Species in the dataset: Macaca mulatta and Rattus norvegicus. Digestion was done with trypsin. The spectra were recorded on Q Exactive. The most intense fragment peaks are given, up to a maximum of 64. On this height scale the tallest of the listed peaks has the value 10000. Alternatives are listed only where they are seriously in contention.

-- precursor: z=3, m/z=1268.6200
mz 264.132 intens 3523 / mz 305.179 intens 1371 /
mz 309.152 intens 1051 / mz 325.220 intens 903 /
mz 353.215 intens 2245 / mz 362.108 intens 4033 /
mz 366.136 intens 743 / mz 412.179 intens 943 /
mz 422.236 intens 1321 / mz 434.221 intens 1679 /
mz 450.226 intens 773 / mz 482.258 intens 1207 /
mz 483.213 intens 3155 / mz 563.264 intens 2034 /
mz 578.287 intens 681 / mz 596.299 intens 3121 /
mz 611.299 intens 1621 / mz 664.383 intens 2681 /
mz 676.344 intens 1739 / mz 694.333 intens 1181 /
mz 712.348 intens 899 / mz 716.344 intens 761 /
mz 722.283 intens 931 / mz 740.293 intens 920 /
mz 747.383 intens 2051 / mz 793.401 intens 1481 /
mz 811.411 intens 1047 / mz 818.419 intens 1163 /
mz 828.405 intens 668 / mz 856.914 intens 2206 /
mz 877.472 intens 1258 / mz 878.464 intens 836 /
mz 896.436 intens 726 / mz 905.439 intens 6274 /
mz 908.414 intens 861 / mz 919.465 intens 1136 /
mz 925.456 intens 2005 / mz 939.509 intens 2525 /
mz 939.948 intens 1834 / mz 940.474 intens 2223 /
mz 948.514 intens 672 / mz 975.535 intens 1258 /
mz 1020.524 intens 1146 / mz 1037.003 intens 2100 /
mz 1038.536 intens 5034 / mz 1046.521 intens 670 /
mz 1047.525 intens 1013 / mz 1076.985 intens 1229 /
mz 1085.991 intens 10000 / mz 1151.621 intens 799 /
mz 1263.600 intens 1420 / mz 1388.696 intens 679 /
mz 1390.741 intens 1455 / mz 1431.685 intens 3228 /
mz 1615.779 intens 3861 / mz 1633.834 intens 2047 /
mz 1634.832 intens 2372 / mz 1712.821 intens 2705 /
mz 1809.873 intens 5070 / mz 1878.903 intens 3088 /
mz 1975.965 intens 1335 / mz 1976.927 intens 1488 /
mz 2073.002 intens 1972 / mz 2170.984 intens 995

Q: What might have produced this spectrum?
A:
  DQPAALPLAAEETVNLPPS[Phospho]PPPSPASEQTAALEEASK (99%)

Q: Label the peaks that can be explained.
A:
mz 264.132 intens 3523 none / mz 305.179 intens 1371 y3+ /
mz 309.152 intens 1051 none / mz 325.220 intens 903 none /
mz 353.215 intens 2245 internal-PAAL / mz 362.108 intens 4033 internal-PPS[Phospho] /
mz 366.136 intens 743 none / mz 412.179 intens 943 b4+ /
mz 422.236 intens 1321 internal-NLPP / mz 434.221 intens 1679 y4+ /
mz 450.226 intens 773 none / mz 482.258 intens 1207 internal-PLAAE /
mz 483.213 intens 3155 b5+ / mz 563.264 intens 2034 y5+ /
mz 578.287 intens 681 b6-H2O+ / mz 596.299 intens 3121 b6+ /
mz 611.299 intens 1621 internal-PLAAEE / mz 664.383 intens 2681 none /
mz 676.344 intens 1739 y6+ / mz 694.333 intens 1181 none /
mz 712.348 intens 899 none / mz 716.344 intens 761 y14++ /
mz 722.283 intens 931 none / mz 740.293 intens 920 none /
mz 747.383 intens 2051 y7+ / mz 793.401 intens 1481 none /
mz 811.411 intens 1047 none / mz 818.419 intens 1163 y8+ /
mz 828.405 intens 668 none / mz 856.914 intens 2206 y17++ /
mz 877.472 intens 1258 b9+ / mz 878.464 intens 836 none /
mz 896.436 intens 726 y18-H2O++ / mz 905.439 intens 6274 y18++ /
mz 908.414 intens 861 none / mz 919.465 intens 1136 y9+ /
mz 925.456 intens 2005 none / mz 939.509 intens 2525 none /
mz 939.948 intens 1834 y19-H3PO4++ / mz 940.474 intens 2223 none /
mz 948.514 intens 672 b10+ / mz 975.535 intens 1258 none /
mz 1020.524 intens 1146 none / mz 1037.003 intens 2100 y21-H3PO4++ /
mz 1038.536 intens 5034 none / mz 1046.521 intens 670 none /
mz 1047.525 intens 1013 y10+ / mz 1076.985 intens 1229 y21-H2O++ /
mz 1085.991 intens 10000 y21++ / mz 1151.621 intens 799 none /
mz 1263.600 intens 1420 y12+ / mz 1388.696 intens 679 b14-H2O+ /
mz 1390.741 intens 1455 none / mz 1431.685 intens 3228 y14+ /
mz 1615.779 intens 3861 y16+ / mz 1633.834 intens 2047 b16+ /
mz 1634.832 intens 2372 b16+ M+1 / mz 1712.821 intens 2705 y17+ /
mz 1809.873 intens 5070 y18+ / mz 1878.903 intens 3088 y19-H3PO4+ /
mz 1975.965 intens 1335 none / mz 1976.927 intens 1488 b19-H2O+ /
mz 2073.002 intens 1972 y21-H3PO4+ / mz 2170.984 intens 995 y21+

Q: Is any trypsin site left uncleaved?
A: Zero missed sites.

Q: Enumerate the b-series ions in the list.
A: b4, b5, b6, b9, b10 and b16.

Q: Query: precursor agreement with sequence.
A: Expected m/z 1268.6136; deviation +5.0 ppm.

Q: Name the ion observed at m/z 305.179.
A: m/z 305.179 is labelled y3+, which refers to the last 3 residues (ASK), charge 1+.